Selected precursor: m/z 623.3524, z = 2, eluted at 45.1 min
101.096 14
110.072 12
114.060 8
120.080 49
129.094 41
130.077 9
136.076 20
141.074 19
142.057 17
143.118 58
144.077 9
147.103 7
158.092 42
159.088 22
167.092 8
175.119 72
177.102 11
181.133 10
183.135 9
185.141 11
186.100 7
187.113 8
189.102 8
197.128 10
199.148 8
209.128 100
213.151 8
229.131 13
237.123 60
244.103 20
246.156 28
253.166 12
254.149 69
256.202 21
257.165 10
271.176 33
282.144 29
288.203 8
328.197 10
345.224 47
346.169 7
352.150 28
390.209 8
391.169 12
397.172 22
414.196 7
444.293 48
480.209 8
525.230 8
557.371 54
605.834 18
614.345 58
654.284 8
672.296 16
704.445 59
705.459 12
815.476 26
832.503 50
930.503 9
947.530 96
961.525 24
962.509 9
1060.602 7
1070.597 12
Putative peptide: [+57.0215]-QIDQFLVVAR (50%)
Neutral mass: 1244.690 Da
Fragment matches: 175.119 -> y1, 246.156 -> y2, 345.224 -> y3, 444.293 -> y4, 557.371 -> y5, 704.445 -> y6, 832.503 -> y7, 947.530 -> y8, 414.196 -> b3, 229.131 -> y2-NH3, 328.197 -> y3-NH3, 815.476 -> y7-NH3, 930.503 -> y8-NH3, 282.144 -> b2-NH3, 397.172 -> b3-NH3, 525.230 -> b4-NH3, 672.296 -> b5-NH3, 158.092 -> a1, 271.176 -> a2, 614.345 -> parent-H2O^2+, 120.080 -> imm(F)

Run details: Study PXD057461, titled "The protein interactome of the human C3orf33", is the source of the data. The sample was prepared from Homo sapiens. RIPA/IP buffer lysis, anti-Flag M2 magnetic bead pull-down, 3xFlag peptide elution, reduction, alkylation, trypsin digestion, C18 desalting; LC-MS/MS on Q Exactive. Experimental condition: strain: U2OS; material: cells; genotype: stable expression of 3xFlag-tagged C3orf33; treatment: anti-Flag affinity purification; medium: DMEM high glucose with 10% FBS; extract: anti-Flag bead eluate (3xFlag peptide competition). The proteins had been digested by trypsin. The mass spectrometer was Q Exactive.